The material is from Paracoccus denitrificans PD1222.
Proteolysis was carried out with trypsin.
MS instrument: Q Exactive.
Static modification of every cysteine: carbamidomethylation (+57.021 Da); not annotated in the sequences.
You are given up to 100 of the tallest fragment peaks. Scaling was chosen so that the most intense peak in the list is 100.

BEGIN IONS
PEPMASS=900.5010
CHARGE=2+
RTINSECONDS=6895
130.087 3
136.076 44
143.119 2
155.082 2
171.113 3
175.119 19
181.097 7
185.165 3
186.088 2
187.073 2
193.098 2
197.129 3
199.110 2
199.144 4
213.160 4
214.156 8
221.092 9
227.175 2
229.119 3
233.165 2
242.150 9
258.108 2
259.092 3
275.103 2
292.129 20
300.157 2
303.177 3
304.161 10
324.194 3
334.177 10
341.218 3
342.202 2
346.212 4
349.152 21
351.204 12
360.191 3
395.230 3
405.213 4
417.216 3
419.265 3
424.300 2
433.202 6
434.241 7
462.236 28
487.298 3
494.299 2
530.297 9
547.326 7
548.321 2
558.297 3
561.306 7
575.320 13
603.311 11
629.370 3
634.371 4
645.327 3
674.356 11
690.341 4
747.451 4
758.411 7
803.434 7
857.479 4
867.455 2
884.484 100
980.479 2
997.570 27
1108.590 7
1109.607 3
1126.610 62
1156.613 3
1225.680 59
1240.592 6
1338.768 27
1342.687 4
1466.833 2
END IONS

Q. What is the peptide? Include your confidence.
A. {"LGYQLVELPLAGIEER": "near certain, 99%"}

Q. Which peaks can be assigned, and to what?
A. y(1) 175.119 | y(2) 304.161 | y(3) 433.202 | y(5) 603.311 | y(8) 884.484 | y(9) 997.570 | y(10) 1126.610 | y(11) 1225.680 | y(12) 1338.768 | y(13) 1466.833 | b(2) 171.113 | b(3) 334.177 | b(4) 462.236 | b(5) 575.320 | b(7) 803.434 | y(8)-NH3 867.455 | b(5)-NH3 558.297 | a(2) 143.119 | a(4) 434.241 | a(5) 547.326 | LV-CO internal 185.165 | GY-CO internal 193.098 | LV internal 213.160 | QL-CO internal 214.156 | GY internal 221.092 | VE internal 229.119 | QL internal 242.150 | EE internal 259.092 | YQ internal 292.129 | GIE internal 300.157 | LVE-H2O internal 324.194 | QLV internal 341.218 | LVE internal 342.202 | GYQ internal 349.152 | YQL internal 405.213 | immonium Y 136.076

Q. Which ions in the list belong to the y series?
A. y1, y2, y3, y5, y8, y9, y10, y11, y12 and y13.